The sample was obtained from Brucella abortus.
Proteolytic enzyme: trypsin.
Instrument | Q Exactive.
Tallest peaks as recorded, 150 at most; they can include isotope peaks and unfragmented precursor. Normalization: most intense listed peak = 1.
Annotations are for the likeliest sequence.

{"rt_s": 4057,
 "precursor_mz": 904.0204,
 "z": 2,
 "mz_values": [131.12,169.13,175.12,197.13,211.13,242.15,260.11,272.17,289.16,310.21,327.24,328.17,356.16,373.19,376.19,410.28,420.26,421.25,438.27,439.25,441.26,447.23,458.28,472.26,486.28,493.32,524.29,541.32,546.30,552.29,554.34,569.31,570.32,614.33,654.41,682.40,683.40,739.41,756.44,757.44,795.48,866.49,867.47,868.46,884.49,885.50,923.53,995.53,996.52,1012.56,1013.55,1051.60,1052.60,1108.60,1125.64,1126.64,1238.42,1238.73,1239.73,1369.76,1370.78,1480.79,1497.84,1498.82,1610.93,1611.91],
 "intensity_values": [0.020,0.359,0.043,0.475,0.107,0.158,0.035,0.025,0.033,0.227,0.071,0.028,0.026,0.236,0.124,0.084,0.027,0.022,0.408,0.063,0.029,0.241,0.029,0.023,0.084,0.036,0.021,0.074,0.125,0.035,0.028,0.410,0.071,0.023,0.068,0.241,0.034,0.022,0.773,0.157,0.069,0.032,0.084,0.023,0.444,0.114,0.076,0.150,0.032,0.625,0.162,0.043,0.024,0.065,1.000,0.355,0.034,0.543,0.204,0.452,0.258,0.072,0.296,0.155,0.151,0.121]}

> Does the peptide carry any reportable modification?
No, none to report.

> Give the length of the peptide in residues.
It contains 16 residues.

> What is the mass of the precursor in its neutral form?
A neutral mass of 1806.026 Da follows from (m/z − 1.00728) × 2.

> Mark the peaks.
a2 = 169.13; y1 = 175.12; b2 = 197.13; int(LQ) = 242.15; int(QM) = 260.11; y2 = 289.16; b3 = 310.21; int(LQM) = 373.19; y3 = 376.19; a4 = 410.28; b4-18 = 420.26; b4-17 = 421.25; b4 = 438.27; y4 = 447.23; int(VLQM) = 472.26; int(LQMI) = 486.28; a5 = 541.32; y5 = 546.30; b5-17 = 552.29; b5 = 569.31; b5 13C = 570.32; a6 = 654.41; b6 = 682.40; b6 13C = 683.40; y7-17 = 739.41; y7 = 756.44; y7 13C = 757.44; b7 = 795.48; y8-18 = 866.49; y8-17 = 867.47; y8-17 13C = 868.46; y8 = 884.49; y8 13C = 885.50; b8 = 923.53; y9-17 = 995.53; y9 = 1012.56; y9 13C = 1013.55; b9 = 1051.60; b9 13C = 1052.60; y10-17 = 1108.60; y10 = 1125.64; y10 13C = 1126.64; y11 = 1238.73; y11 13C = 1239.73; y12 = 1369.76; y13-17 = 1480.79; y13 = 1497.84; y14 = 1610.93

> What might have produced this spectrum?
PVLQMILQQPIVASNR
Probability correct: 99%

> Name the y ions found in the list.
y1, y2, y3, y4, y5, y7, y8, y9, y10, y11, y12, y13 and y14.

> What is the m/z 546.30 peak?
m/z 546.30 corresponds to y5, i.e. the last 5 residues (VASNR), charge 1+.

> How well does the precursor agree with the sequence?
Error in ppm: +4.2 (calculated m/z 904.0166).

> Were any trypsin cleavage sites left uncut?
Count: 0.